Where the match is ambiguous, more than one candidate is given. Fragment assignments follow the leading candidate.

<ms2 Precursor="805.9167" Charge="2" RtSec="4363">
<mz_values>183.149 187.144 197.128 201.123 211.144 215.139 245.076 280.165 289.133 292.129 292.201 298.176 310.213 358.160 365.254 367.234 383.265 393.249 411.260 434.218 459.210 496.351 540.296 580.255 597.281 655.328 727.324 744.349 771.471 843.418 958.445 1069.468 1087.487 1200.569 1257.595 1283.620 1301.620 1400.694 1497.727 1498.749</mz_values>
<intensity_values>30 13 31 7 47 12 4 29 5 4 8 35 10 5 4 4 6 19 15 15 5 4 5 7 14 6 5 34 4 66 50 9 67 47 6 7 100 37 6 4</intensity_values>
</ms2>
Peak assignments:
434.218: y4
597.281: y5 +Y
744.349: y6 +F
843.418: y7 +V
958.445: y8 +D
1087.487: y9 +E
1200.569: y10 +L
1301.620: y11 +T
1400.694: y12 +V
1497.727: y13 +P
211.144: b2 +LP
310.213: b3 +V
411.260: b4 +T
289.133: y2-NH3
580.255: y5-NH3
727.324: y6-NH3
1069.468: y9-H2O
1283.620: y11-H2O
292.201: b3-H2O
393.249: b4-H2O
183.149: a2
383.265: a4
187.144: int. TL-CO
197.128: int. PV
201.123: int. VT
215.139: int. TL
245.076: int. ED
280.165: int. PVT-H2O
292.129: int. YGA
298.176: int. PVT
358.160: int. LED
459.210: int. TLED
655.328: int. PVTLED
Rank 1: LPVTLEDVFYGAMR
Probability: 99%
Runners-up: -
Modified residues: none; Calculated mass: 1609.8174 Da; Error: +0.9 ppm; Explained intensity: 96%; Organism: Leishmania mexicana; Stretches of unproven order: G11-R14

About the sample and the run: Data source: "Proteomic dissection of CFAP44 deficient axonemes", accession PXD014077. Biological source: Leishmania mexicana MHOM/GT/2001/U1103. Recorded for this sample: strain: MHOM/GT/2001/U1103 Cas9 T7; material: flagellar skeletons (axonemes) of promastigotes; genotype: parental (Cas9 T7); extract: detergent- and salt-insoluble flagellar skeleton fraction. enzyme=trypsin. Instrument: Q Exactive (fragmentation by HCD).